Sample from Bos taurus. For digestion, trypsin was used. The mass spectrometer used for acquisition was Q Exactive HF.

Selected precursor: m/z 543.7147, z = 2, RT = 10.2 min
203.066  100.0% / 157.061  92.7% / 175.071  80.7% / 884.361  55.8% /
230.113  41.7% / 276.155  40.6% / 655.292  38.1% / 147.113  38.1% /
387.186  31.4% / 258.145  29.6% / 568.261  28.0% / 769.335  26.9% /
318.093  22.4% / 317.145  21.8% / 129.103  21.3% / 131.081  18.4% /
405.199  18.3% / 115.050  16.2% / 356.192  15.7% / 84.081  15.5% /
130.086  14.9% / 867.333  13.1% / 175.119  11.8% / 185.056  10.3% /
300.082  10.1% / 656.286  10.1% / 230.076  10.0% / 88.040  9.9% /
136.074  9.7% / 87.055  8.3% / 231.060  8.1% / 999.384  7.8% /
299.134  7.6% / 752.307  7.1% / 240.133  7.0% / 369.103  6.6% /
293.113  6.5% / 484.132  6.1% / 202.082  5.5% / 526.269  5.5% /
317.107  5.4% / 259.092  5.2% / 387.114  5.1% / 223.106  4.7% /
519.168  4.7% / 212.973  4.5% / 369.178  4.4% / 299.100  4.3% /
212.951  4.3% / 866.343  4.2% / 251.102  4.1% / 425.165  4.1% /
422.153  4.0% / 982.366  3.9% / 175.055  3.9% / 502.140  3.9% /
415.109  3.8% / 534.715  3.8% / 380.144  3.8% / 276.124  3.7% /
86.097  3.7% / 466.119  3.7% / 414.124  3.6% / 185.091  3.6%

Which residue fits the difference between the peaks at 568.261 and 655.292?
The interval measures 87.031 and matches serine (S), residue mass 87.032.

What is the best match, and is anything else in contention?
#1 SDDNSYEEK 0.99

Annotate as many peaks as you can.
147.11 -> y1, 276.16 -> y2, 405.20 -> y3, 568.26 -> y4, 655.29 -> y5, 769.34 -> y6, 884.36 -> y7, 999.38 -> y8, 203.07 -> b2, 318.09 -> b3, 519.17 -> b5, 129.10 -> y1-H2O, 130.09 -> y1-NH3, 258.15 -> y2-H2O, 387.19 -> y3-H2O, 276.12 -> y4-NH3^2+, 752.31 -> y6-NH3, 867.33 -> y7-NH3, 982.37 -> y8-NH3, 185.06 -> b2-H2O, 300.08 -> b3-H2O, 414.12 -> b4-H2O, 415.11 -> b4-NH3, 502.14 -> b5-NH3, 175.07 -> a2, 202.08 -> internal NS, 223.11 -> internal SY-CO, 230.08 -> internal DN, 231.06 -> internal DD, 251.10 -> internal SY, 259.09 -> internal EE, 293.11 -> internal YE, 299.10 -> internal DNS-H2O, 317.11 -> internal DNS, 380.14 -> internal SYE, 422.15 -> internal YEE, 84.08 -> Imm-K-NH3, 87.06 -> Imm-N, 88.04 -> Imm-D, 136.07 -> Imm-Y